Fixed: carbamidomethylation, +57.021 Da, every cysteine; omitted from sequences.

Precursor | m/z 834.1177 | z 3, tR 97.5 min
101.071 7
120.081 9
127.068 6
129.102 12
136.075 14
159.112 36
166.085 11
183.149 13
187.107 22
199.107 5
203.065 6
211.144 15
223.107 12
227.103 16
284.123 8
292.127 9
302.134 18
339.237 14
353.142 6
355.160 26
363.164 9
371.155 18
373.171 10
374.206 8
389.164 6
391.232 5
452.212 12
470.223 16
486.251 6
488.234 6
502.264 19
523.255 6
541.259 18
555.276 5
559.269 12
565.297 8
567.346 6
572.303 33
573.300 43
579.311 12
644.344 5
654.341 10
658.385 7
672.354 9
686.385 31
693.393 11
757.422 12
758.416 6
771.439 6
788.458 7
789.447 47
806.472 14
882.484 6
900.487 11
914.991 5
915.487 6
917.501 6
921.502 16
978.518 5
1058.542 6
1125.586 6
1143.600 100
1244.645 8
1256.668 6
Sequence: SVDSVALPIYQAIPEQPLKLDGF [confident]
Mods: none
Chemical formula: C116H182N26O35
Monoisotopic mass: 2499.3261 Da
Error: +2.1 ppm
Intensity explained: 85%
Cleavages seen: 14 of 22
Matched peaks:
101.071: Q immonium
120.081: F immonium
136.075: Y immonium
159.112: a2
166.085: y1
183.149: internal-LP-CO
187.107: b2
199.107: internal-PE-CO
203.065: internal-DS
211.144: internal-LP
223.107: y2
227.103: internal-PE
284.123: b3-H2O
292.127: internal-YQ
302.134: b3
339.237: internal-PLK
355.160: internal-PEQ
363.164: internal-YQA
371.155: b4-H2O
373.171: internal-DSVA
374.206: internal-PIY
389.164: b4
452.212: internal-PEQP
470.223: b5-H2O
488.234: b5
502.264: internal-PIYQ
541.259: b6-H2O
559.269: b6
565.297: internal-PEQPL
567.346: internal-PLKLD
572.303: y10(2+)
573.300: internal-PIYQA
579.311: y5
654.341: b7-H2O
672.354: b7
686.385: internal-PIYQAI
693.393: internal-PEQPLK
771.439: y7-H2O
789.447: y7
882.484: b9
900.487: y8-NH3
914.991: y16(2+)
915.487: y16(2+) M+1
917.501: y8
1125.586: y10-H2O
1143.600: y10
1244.645: b12

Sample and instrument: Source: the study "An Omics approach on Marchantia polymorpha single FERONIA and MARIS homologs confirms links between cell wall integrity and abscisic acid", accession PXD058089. Taxon: Marchantia polymorpha. The study compares Marchantia polymorpha knock-down mutants of the FERONIA homolog (Mpfer-1) and the MARIS homolog (Mpmri-1) with wild-type Tak-1 and Tak-2 by transcriptomics and proteomics. It asks how these cell wall integrity components regulate defense and abscisic acid responses. Protein cleavage by trypsin. Peptides were fragmented with HCD and the spectra were recorded on Q Exactive Plus.